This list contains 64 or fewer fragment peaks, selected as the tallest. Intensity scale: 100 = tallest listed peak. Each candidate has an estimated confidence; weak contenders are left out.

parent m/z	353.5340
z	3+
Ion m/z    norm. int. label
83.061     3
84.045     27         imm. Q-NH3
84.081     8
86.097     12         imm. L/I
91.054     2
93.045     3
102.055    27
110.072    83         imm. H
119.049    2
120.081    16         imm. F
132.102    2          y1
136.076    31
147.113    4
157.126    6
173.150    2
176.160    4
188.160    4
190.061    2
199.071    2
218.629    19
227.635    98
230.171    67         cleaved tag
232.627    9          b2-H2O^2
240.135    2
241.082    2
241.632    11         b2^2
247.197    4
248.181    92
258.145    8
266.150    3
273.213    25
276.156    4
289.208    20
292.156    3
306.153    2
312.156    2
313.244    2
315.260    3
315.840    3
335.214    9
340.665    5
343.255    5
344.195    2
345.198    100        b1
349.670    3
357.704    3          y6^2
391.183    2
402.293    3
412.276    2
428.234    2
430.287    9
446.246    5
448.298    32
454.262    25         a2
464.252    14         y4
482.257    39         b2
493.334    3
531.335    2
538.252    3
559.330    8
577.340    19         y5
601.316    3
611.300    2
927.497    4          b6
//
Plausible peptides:
#1 [+229.1629]-DHIFQGL [moderate, 70%]
Precursor neutral mass: 1057.580 Da

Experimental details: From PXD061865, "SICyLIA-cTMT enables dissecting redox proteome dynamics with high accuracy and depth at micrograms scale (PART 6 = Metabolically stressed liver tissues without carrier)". Sample from Mus musculus. Sample details: strain: C57BL/6J background; material: liver; tmt channels: wild type and ob/ob mouse livers. Proteins were cut into peptides with trypsin. The instrument used was Orbitrap Fusion Lumos. Fragment m/z values are singly charged equivalents where a charge could be assigned, and as recorded otherwise.